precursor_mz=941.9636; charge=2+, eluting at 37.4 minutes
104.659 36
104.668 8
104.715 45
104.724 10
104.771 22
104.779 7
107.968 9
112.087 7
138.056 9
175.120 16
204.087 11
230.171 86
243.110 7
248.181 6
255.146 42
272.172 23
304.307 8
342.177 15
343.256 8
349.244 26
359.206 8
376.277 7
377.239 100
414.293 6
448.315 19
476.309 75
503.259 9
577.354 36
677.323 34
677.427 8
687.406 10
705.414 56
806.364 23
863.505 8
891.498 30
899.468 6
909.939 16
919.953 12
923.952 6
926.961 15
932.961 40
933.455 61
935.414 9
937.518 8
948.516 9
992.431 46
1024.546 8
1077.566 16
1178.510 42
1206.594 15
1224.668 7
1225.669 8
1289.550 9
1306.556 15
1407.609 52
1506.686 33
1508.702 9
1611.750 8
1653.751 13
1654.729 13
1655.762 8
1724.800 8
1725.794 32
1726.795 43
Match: [+229.1629]-FVTQWGEESSGSSPR [99%]
Share of listed intensity explained: 70%; Cleavages seen: 12 of 14; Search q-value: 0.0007; Protein: Peptidylglycine alpha-amidating monooxygenase (Pam, P14925); Position in protein: 668-682; Observed mass: 1881.913 Da; Order not fixed by the main ion series: G11-S12
Peak annotations: {"b1": 377.239, "cleaved tag": 230.171, "b2": 476.309, "precursor-NH3 2+": 933.455, "b4": 705.414, "y13": 1407.609, "y10": 992.431, "y2-NH3": 255.146, "y11": 1178.510, "precursor-H2O 2+": 932.961, "b3": 577.354, "y7": 677.323, "y14": 1506.686, "b5": 891.498, "a1": 349.244, "y8": 806.364, "y2": 272.172, "a2": 448.315, "b7": 1077.566, "y1": 175.120, "y12": 1306.556, "b8": 1206.594, "y3-NH3": 342.177, "b4-H2O": 687.406, "y5": 503.259, "b6": 948.516, "y12-NH3": 1289.550, "y9": 935.414, "a5": 863.505, "b13": 1611.750, "y3": 359.206, "R-NH3 immonium": 112.087}

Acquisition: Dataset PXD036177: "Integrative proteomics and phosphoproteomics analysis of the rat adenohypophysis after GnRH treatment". The sample was prepared from Rattus norvegicus. Sample details: material: adenohypophysis; multiplexed conditions: negative control and GnRH (gonadorelin) treated. The proteins had been digested by trypsin. How were the spectra acquired? On Q Exactive HF, using HCD.